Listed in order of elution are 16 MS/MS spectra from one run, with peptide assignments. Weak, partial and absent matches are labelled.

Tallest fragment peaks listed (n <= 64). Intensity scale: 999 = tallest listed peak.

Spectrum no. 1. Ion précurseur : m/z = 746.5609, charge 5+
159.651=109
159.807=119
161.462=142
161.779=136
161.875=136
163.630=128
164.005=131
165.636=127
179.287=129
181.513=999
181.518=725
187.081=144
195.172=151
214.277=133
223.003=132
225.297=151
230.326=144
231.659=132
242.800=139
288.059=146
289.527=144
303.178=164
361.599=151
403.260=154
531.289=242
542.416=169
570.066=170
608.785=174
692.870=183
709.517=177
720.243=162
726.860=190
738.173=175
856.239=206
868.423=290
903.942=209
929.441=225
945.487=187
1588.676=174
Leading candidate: LRPLYTHPNANVDDEAVVGNGHGGGGGGTEQQLDAGR
Estimated confidence: low
Annotation: {"231.659": "b4-18^2+", "303.178": "y3", "531.289": "y5", "868.423": "b15^2+", "903.942": "b16^2+"}

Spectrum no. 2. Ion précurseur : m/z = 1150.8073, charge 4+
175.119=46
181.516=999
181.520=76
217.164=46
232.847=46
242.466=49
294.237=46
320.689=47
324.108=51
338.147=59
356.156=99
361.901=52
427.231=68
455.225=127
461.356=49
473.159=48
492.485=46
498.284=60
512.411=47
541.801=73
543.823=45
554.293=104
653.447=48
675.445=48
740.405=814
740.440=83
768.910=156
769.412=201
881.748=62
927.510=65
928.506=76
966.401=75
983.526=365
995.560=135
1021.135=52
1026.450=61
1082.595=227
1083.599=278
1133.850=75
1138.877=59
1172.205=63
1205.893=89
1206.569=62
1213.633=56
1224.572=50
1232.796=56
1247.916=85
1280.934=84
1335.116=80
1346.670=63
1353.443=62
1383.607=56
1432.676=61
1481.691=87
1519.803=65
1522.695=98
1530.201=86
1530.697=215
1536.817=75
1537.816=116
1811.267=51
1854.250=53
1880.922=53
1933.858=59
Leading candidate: unknown

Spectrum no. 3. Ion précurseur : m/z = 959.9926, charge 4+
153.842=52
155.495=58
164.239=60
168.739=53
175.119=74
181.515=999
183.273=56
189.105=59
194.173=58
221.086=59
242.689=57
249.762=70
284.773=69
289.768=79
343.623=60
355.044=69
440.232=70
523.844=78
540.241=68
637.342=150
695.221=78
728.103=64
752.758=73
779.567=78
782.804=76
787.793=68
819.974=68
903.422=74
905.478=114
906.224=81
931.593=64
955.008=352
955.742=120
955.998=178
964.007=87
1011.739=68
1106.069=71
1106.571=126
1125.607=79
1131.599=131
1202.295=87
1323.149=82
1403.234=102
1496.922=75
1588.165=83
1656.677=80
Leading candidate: not identified

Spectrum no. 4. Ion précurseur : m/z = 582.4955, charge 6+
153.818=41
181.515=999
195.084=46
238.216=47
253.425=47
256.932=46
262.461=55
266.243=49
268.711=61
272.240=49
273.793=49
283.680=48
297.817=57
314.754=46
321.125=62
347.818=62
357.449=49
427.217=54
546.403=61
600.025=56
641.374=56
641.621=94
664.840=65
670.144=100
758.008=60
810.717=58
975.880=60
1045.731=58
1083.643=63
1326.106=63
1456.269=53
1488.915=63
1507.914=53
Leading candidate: no peptide assigned

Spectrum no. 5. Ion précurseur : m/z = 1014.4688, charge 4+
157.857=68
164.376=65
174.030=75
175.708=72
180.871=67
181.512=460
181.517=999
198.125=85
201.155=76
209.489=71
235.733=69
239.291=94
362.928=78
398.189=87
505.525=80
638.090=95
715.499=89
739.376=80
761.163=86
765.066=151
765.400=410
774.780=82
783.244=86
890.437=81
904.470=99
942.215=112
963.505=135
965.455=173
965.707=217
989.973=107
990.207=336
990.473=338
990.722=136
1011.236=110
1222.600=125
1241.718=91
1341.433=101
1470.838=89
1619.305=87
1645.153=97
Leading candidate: unassigned

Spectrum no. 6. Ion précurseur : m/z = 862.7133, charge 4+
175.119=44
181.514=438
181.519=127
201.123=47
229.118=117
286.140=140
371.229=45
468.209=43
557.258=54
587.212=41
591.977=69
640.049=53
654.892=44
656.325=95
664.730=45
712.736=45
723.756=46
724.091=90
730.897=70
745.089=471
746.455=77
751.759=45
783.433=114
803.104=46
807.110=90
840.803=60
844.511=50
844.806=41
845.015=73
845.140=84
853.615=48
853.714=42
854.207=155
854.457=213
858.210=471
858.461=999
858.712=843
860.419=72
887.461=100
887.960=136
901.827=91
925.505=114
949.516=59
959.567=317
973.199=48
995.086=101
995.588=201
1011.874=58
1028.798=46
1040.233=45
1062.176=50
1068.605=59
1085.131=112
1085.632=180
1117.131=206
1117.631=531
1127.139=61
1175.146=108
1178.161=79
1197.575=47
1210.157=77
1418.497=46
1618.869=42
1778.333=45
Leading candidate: VEGLDAAANGIADPM[+15.9949]AFTPVLAPVAVLRPETVAR
Estimated confidence: low
Annotation: {"175.119": "y1", "201.123": "a2", "229.118": "b2", "286.140": "b3", "656.325": "b7", "746.455": "y14^2+", "844.511": "y16^2+", "845.015": "y16^2+ 13C", "858.210": "parent-18^4+", "858.461": "parent-17^4+", "858.712": "parent-17^4+ 13C", "959.567": "y18-18^2+", "995.086": "y19-18^2+", "995.588": "y19-18^2+ 13C", "1068.605": "y20-18^2+", "1117.131": "y21-18^2+", "1117.631": "y21-17^2+", "1197.575": "b13", "1210.157": "y23-18^2+"}

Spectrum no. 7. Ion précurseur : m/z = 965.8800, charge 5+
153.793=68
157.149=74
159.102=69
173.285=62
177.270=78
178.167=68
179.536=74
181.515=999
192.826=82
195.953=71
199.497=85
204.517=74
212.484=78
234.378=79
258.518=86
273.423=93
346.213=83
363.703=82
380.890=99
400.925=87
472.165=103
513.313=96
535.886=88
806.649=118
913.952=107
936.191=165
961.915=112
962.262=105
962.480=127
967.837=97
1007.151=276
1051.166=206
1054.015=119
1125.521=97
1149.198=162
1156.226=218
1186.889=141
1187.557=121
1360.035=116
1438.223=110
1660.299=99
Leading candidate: no confident match

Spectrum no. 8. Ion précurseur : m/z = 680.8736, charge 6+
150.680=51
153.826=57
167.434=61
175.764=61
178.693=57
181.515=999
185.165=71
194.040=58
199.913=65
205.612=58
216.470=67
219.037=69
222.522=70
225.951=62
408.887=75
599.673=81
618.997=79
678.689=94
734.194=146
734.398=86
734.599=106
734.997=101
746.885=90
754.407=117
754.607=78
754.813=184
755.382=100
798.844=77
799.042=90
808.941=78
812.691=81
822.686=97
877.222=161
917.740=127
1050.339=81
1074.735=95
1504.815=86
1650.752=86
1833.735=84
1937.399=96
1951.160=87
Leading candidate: unassigned

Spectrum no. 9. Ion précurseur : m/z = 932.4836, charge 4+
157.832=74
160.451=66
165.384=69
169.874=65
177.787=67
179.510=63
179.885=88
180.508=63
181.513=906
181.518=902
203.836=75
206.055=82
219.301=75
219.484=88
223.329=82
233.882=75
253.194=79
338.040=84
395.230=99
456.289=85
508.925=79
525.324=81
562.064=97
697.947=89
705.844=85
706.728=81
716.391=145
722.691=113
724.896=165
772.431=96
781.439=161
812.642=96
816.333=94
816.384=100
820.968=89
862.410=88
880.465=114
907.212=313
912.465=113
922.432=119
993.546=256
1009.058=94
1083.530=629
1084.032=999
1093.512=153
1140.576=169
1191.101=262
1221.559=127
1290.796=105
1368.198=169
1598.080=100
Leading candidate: GRLPDNINLPASVTLPFGC[+57.0215]FEQALELKENQDIK
Estimated confidence: low
Annotation: {"722.691": "y18^3+", "724.896": "b14^2+", "772.431": "b15-18^2+", "781.439": "b15^2+", "880.465": "b8", "993.546": "b9", "1083.530": "y18^2+", "1084.032": "y18^2+ 13C"}

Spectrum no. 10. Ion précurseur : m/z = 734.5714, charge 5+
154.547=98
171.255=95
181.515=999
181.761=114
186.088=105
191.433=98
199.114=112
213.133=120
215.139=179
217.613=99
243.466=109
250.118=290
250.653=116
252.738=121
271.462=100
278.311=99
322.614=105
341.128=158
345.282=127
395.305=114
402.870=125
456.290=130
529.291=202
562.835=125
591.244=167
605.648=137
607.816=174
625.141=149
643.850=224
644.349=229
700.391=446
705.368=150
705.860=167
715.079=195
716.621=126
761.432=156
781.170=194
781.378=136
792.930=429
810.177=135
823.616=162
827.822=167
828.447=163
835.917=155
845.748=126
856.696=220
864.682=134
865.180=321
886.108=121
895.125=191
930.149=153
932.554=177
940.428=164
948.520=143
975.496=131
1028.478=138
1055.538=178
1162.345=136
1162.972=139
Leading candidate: LTYEFDLSTLAHISDGYSAGQLDM[+15.9949]AVHSLLTKR
Estimated confidence: low
Annotation: {"215.139": "b2", "643.850": "y11^2+", "644.349": "y11^2+ 13C", "700.391": "y12^2+", "792.930": "y14^2+", "828.447": "y15^2+"}

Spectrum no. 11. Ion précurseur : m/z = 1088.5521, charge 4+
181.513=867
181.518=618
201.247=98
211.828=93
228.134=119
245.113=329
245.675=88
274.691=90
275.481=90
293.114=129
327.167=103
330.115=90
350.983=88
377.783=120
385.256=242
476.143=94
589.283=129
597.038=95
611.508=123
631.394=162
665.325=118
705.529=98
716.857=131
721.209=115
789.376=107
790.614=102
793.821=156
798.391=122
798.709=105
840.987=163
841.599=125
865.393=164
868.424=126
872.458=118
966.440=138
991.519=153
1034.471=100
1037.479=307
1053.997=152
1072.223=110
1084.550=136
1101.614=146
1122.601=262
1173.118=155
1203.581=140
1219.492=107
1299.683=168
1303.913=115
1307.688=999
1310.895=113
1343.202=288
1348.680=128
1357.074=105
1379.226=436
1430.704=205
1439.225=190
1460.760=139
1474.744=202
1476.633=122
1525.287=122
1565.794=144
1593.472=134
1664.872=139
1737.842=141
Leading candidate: unknown
Several fragments fit a peptide of similar m/z: VRDLQNGQYEVQYAAPTAGPYLIHVAFNELGTSDFVPIR, charge 4, m/z 1088.05; its peaks: y3 385.256, y5 631.394, y9 991.519, b10 1203.581, b12 1430.704, y14 1565.794, y15 1664.872

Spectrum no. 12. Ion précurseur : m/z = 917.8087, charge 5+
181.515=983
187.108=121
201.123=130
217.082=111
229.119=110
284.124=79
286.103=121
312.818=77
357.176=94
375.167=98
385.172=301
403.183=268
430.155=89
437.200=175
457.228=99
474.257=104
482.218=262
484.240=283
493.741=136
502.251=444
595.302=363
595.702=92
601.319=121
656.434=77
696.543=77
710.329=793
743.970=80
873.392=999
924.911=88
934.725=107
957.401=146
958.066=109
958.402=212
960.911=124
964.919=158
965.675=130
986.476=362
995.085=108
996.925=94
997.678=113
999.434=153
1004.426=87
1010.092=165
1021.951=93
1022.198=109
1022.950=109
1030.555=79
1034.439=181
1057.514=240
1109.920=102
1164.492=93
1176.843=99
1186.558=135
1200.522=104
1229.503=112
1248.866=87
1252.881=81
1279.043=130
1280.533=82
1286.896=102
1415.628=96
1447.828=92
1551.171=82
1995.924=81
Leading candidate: no reliable match

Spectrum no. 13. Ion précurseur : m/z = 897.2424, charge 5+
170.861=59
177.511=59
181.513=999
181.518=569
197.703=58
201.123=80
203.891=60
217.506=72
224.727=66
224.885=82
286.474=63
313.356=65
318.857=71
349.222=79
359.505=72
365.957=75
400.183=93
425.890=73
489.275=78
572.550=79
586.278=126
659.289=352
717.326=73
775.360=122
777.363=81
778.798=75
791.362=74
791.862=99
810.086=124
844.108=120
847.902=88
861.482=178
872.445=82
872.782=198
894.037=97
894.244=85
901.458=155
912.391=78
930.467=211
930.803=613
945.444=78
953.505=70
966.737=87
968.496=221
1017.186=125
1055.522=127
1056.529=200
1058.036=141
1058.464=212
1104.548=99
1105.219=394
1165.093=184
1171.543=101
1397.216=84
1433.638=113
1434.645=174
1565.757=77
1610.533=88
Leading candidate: unidentified

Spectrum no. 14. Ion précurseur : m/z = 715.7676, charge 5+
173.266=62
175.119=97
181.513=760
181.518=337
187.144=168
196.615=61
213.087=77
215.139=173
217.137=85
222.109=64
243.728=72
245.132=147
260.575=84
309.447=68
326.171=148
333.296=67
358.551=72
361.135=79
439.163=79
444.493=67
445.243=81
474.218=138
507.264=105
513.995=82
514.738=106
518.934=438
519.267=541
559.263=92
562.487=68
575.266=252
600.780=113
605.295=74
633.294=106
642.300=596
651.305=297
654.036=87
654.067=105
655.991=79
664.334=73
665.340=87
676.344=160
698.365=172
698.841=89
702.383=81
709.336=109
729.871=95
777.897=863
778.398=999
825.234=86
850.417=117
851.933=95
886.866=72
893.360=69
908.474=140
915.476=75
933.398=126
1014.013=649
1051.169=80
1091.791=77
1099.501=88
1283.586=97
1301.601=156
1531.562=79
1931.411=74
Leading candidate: MLVYINDLLSSGEIPDLFPQEDRDEIVNALR
Estimated confidence: low
Annotation: {"175.119": "y1", "217.137": "a2", "245.132": "b2", "326.171": "internal-IPD", "361.135": "internal-SSGE", "507.264": "b4", "518.934": "y13^3+", "519.267": "y13^3+ 13C", "665.340": "y11^2+", "676.344": "y17^3+", "777.897": "y13^2+", "778.398": "y13^2+ 13C", "1014.013": "y17^2+"}

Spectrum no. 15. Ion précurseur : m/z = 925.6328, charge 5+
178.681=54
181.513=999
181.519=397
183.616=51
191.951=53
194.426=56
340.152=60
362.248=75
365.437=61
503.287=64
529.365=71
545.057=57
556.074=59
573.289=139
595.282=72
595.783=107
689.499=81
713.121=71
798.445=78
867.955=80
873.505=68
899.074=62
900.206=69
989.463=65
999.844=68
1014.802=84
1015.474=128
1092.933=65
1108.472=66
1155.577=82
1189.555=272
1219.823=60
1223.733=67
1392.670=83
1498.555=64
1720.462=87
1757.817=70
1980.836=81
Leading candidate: no peptide assigned

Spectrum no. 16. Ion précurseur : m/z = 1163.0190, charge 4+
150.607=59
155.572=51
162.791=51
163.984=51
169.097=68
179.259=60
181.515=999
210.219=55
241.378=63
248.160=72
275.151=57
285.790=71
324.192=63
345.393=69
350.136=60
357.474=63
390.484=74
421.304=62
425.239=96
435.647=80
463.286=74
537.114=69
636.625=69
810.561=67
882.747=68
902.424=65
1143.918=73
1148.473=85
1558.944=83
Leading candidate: unassigned

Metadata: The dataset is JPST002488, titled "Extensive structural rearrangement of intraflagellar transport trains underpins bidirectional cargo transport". The biological material was derived from Chlamydomonas reinhardtii. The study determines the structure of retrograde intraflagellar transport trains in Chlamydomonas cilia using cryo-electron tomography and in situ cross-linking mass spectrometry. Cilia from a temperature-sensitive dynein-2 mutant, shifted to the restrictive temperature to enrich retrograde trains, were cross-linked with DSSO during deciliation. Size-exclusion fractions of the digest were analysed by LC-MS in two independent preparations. Sample details: strain: CC-4422 (dhc1b-3, mt+); genotype: dhc1b-3 temperature-sensitive dynein-2 heavy chain mutant; material: cilia; treatment: 34 °C for 10 hours, in situ DSSO cross-linking; medium: Tris-acetate-phosphate (TAP); extract: DSSO cross-linked peptides, size exclusion chromatography fraction; fraction: SEC B2. Digestion protease: trypsin. Tandem mass spectra were obtained on Orbitrap Eclipse.